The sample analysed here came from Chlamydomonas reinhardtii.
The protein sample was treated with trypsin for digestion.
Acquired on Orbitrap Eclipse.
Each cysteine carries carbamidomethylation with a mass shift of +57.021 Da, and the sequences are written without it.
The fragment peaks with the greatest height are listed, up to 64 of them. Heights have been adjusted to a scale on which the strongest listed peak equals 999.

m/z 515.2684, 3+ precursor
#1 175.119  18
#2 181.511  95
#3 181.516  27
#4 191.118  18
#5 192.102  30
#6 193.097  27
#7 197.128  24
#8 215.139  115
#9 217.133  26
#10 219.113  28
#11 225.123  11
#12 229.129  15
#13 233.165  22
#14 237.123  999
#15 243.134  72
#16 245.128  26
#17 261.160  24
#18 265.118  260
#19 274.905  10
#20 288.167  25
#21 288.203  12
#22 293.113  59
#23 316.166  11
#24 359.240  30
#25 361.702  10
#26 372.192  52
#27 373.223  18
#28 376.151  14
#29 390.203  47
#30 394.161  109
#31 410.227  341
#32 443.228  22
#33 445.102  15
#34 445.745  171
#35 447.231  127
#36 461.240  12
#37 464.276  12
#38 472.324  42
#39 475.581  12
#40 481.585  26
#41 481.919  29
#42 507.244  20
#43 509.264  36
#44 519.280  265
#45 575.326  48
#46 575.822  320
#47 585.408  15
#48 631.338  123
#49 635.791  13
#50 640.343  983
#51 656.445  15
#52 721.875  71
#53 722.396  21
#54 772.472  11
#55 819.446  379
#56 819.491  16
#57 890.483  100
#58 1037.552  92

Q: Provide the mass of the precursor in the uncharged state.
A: From (m/z − 1.00728) × 3 we get 1542.783 Da.

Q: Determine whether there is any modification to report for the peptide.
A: None.

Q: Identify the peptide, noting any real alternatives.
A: TYEIFAPFKGTGGR (confident)

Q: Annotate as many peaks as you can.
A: a2 at 237.123, y12^2 at 640.343, y8 at 819.446, y8^2 at 410.227, y11^2 at 575.822, y10^2 at 519.280, b2 at 265.118, y9^2 at 445.745, y5 at 447.231, y12-H2O^2 at 631.338, int. EI-CO at 215.139, b3 at 394.161, y9 at 890.483, y10 at 1037.552, int. EI at 243.134, y13^2 at 721.875, int. YE at 293.113, int. EIF-H2O at 372.192, y6 at 575.326, int. EIF at 390.203, prec-H2O^3 at 509.264, y13^3 isotope at 481.919, int. FA at 219.113, int. PF-CO at 217.133, int. PF at 245.128, y13^3 at 481.585, y6^2 at 288.167, int. IF at 261.160, int. IF-CO at 233.165, y7 at 722.396, b4 at 507.244, y1 at 175.119, int. PFK at 373.223, int. FA-CO at 191.118, b3-H2O at 376.151, int. EIFA at 461.240, int. FAP at 316.166, int. EI-H2O at 225.123, y7^2 at 361.702